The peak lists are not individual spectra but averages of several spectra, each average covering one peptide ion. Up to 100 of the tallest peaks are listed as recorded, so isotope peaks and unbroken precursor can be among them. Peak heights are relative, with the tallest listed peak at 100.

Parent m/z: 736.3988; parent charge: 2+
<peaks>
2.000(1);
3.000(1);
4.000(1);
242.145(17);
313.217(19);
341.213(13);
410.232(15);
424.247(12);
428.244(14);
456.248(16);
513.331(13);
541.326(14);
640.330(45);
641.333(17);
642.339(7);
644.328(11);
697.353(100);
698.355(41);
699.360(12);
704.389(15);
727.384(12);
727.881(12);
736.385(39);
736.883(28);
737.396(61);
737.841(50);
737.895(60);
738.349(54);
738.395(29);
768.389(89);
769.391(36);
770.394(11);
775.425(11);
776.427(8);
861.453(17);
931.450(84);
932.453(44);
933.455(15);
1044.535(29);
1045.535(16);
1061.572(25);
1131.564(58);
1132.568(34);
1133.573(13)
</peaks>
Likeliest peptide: LAGVSLYAGPSPSPR, 99%
Theoretical neutral mass: 1470.7831 Da; Share of listed intensity explained: 75%; Bonds covered: 9 of 14; Order taken from the database: L1-A2, P10-S11, P12-R15
Annotation: 697.35: y7, 768.39: y8, 931.45: y9, 1131.56: y11, 640.33: y6, 932.45: y9 isotope, 698.36: y7 isotope, 736.39: p++, 769.39: y8 isotope, 1132.57: y11 isotope, 1044.54: y10, 736.88: p++ isotope, 313.22: a4, 242.15: b3, 641.33: y6 isotope, 456.25: y4, 1045.54: y10 isotope, 933.46: y9 2nd isotope, 410.23: b5-H2O, 704.39: b7, 428.24: b5, 541.33: b6, 513.33: a6, 1133.57: y11 2nd isotope, 341.21: b4, 727.38: p-H2O++, 727.88: p-H2O++ isotope, 699.36: y7 2nd isotope, 775.43: b8, 770.39: y8 2nd isotope, 644.33: y13++, 776.43: b8 isotope, 642.34: y6 2nd isotope

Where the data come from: Sample origin: Zea mays. The spectra were recorded with CID fragmentation.